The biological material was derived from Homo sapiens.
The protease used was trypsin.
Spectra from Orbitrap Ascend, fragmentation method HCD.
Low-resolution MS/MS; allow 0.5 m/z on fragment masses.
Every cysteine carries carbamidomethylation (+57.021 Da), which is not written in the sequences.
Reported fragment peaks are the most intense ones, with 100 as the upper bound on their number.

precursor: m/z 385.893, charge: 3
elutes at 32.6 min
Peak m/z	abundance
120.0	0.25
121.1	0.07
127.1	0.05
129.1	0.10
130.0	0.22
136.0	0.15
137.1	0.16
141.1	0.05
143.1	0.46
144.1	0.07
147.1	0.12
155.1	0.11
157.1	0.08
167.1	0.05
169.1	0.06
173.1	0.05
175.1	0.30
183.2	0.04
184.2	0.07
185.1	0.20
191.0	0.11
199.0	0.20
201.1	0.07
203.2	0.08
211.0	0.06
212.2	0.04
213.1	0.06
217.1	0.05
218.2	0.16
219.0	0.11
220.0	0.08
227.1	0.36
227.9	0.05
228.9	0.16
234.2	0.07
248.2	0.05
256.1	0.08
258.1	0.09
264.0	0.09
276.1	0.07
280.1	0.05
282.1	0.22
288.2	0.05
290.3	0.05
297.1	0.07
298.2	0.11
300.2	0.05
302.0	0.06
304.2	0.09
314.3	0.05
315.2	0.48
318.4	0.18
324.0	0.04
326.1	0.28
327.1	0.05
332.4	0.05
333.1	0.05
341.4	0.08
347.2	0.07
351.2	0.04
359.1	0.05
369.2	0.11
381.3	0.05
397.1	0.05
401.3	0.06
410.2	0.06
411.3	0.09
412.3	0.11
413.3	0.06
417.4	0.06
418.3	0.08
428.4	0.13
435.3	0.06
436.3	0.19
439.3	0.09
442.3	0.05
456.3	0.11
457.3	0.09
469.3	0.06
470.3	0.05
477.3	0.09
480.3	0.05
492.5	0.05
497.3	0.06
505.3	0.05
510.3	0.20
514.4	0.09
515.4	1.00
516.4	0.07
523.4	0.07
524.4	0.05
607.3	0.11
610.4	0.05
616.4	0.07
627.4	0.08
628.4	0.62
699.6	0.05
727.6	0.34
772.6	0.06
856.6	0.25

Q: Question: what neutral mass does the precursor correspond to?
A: 1154.657 Da, obtained as 3 × (m/z − 1.00728).

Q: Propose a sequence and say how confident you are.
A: MAPEVLPK(+8.01)PR(+10.01)
Reliability: 99%

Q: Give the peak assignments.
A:
m/z 185.1: y1
m/z 418.3: y3
m/z 515.4: y4
m/z 628.4: y5
m/z 315.2: y5(2+)
m/z 727.6: y6
m/z 856.6: y7
m/z 300.2: b3
m/z 411.3: b4-18
m/z 510.3: b5-18
m/z 175.1: a2
m/z 282.1: y2 or b3-18
m/z 477.3: y8(2+) or b9-18(2+)
m/z 516.4: y4 isotope